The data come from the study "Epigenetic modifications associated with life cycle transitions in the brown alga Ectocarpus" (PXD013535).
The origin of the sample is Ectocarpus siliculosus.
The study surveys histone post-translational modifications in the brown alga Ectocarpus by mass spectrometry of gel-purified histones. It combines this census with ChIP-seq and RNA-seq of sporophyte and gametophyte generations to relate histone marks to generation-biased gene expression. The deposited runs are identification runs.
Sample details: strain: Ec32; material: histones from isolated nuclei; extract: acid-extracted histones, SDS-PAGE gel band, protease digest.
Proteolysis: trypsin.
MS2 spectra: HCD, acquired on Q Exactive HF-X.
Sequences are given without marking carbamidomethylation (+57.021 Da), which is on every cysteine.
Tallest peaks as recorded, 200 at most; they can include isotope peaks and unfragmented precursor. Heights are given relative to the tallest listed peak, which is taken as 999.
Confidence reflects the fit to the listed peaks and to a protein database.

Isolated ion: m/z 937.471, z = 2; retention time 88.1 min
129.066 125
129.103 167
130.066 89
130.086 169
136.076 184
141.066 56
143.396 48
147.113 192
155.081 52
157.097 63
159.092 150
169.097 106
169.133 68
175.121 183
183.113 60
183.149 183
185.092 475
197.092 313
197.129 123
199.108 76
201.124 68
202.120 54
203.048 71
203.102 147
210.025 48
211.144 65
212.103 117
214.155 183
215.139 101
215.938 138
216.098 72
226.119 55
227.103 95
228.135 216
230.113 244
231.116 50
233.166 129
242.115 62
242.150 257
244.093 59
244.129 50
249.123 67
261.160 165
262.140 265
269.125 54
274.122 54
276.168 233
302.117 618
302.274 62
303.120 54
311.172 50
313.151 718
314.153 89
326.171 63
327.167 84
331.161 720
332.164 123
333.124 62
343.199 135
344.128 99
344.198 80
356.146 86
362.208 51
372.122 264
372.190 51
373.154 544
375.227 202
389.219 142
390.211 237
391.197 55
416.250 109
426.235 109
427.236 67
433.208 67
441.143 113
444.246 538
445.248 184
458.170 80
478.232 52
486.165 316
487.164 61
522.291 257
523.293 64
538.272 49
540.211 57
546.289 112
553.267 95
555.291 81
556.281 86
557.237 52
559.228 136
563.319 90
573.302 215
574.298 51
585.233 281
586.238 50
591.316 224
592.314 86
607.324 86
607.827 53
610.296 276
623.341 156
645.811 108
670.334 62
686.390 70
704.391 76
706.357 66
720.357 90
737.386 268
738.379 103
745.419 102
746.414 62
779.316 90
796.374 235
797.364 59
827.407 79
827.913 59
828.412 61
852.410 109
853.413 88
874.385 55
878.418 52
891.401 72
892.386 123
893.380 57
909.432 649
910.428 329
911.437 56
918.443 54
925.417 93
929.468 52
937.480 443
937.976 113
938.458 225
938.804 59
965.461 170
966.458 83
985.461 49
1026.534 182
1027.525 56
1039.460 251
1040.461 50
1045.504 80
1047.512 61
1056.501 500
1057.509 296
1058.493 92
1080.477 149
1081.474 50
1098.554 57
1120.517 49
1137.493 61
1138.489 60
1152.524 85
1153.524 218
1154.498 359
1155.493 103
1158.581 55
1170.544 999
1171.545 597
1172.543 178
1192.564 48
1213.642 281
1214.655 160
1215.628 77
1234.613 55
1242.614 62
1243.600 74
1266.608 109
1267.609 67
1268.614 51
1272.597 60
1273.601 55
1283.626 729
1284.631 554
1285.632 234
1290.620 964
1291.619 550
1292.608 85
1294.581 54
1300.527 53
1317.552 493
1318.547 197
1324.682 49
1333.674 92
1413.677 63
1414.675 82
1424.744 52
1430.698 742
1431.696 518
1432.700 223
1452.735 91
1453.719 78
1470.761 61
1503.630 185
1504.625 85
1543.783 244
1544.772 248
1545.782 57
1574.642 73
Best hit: TTQLFINFGDNTFLDK
Estimated probability: 99%
Formula: C86H128N20O27
Monoisotopic mass: 1872.9258 Da
Cleavages seen: 14 of 15
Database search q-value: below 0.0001
Taxon: Ectocarpus siliculosus
Observed mass: 1872.927 Da
Residues whose order the peaks leave open: none
Peak assignments: y1-H2O = 129.103 | y1-NH3 = 130.086 | y1 = 147.113 | b2-H2O = 185.092 | int TQ-CO = 202.120 | b2 = 203.102 | int TQ-H2O = 212.103 | int QL-CO = 214.155 | int NT = 216.098 | int IN = 228.135 | int TQ = 230.113 | int TQ 13C = 231.116 | int LF-CO = 233.166 | int QL = 242.150 | y2-H2O = 244.129 | int TF = 249.123 | int LF = 261.160 | y2 = 262.140 | b3-H2O = 313.151 | b3-H2O 13C = 314.153 | b3 = 331.161 | b3 13C = 332.164 | int TQL = 343.199 | int TFL-H2O = 344.198 | int TFL = 362.208 | y3 = 375.227 | int QLF = 389.219 | a4 = 416.250 | b4-H2O = 426.235 | b4-H2O 13C = 427.236 | b4 = 444.246 | b4 13C = 445.248 | y4 = 522.291 | y4 13C = 523.293 | a5 = 563.319 | b5-H2O = 573.302 | b5 = 591.316 | y5 = 623.341 | b6-H2O = 686.390 | y6-NH3 = 720.357 | y6 = 737.386 | y7 = 852.410 | y7 13C = 853.413 | y8 = 909.432 | y8 13C = 910.428 | y8 13C2 = 911.437 | y9 = 1056.501 | y9 13C = 1057.509 | y10-H2O = 1152.524 | y10-NH3 = 1153.524 | y10 = 1170.544 | y10 13C = 1171.545 | y10 13C2 = 1172.543 | y11-NH3 = 1266.608 | y11-NH3 13C = 1267.609 | y11-NH3 13C2 = 1268.614 | y11 = 1283.626 | y11 13C = 1284.631 | y11 13C2 = 1285.632 | y12-NH3 = 1413.677 | y12-NH3 13C = 1414.675 | y12 = 1430.698 | y12 13C = 1431.696 | y12 13C2 = 1432.700 | y13 = 1543.783